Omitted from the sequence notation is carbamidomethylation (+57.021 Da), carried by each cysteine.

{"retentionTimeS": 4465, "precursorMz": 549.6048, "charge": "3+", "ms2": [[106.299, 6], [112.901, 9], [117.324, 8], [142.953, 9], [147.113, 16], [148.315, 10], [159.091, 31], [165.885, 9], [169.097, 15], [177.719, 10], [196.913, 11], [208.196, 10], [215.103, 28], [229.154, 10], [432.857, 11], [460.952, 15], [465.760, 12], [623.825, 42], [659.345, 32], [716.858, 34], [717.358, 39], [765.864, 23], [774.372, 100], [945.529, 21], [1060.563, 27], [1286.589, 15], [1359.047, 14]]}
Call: VDDAWDLLREATDK (99%)
Mods: none
Precursor mass error: -1.3 ppm
Explained intensity: 69%
Cleavages seen: 7 of 13
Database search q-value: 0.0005
Taxon: Homo sapiens
Neutral mass: 1645.793 Da
Assignments: 147.11 is y1 | 945.53 is y8 | 1060.56 is y9 | 623.83 is y10(2+) | 659.35 is y11(2+) | 716.86 is y12(2+) | 774.37 is y13(2+) | 215.10 is b2 | 765.86 is y13-17(2+) | 159.09 is imm. W | 717.36 is y12(2+)+i

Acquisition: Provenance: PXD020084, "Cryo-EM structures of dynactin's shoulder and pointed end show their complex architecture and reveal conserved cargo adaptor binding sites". Origin (species): Homo sapiens. Sample details: run type: fraction series; material: purified dynactin complex from brain; treatment: BS3 crosslinking; dose: 1.5 mM BS3; time: 2 hours crosslinking at 4 °C; extract: strong cation exchange crosslink enrichment; fraction: SCX fractions 16-17. Proteins were digested with trypsin. Run on Orbitrap Fusion Lumos.